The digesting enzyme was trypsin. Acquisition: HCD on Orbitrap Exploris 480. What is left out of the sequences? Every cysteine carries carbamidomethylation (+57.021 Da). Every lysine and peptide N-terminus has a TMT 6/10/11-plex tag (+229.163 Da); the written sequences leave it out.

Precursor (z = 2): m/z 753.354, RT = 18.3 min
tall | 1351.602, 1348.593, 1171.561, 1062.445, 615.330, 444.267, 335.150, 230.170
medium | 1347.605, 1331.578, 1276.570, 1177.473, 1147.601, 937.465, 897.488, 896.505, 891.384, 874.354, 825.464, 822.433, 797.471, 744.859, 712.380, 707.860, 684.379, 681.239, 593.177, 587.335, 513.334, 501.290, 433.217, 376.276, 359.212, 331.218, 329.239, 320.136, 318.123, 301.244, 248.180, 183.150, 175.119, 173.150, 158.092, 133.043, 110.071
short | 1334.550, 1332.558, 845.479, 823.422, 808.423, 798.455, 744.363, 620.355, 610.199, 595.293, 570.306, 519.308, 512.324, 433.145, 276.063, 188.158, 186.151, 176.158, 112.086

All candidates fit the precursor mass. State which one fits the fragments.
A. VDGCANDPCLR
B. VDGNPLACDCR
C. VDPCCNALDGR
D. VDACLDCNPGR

Candidate B: VDGNPLACDCR. Compare the matched b and y ions: 7 for A, 15 for B, 6 for C and 6 for D.

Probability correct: 0.99
Annotated peaks:
335.150	y2
230.170	cleaved tag
615.330	b4
1062.445	y9
444.267	b2
1171.561	b9
891.384	y7
825.464	b6
1177.473	y10
301.244	a1
587.335	a4
175.119	y1
329.239	b1
318.123	y2-NH3
712.380	b5
896.505	b7
501.290	b3
797.471	a6
133.043	imm. C(cam)
874.354	y7-NH3
1331.578	b10
681.239	y5
593.177	y4-NH3
158.092	y1-NH3
112.086	imm. R-NH3
276.063	int. CD
433.145	y3-NH3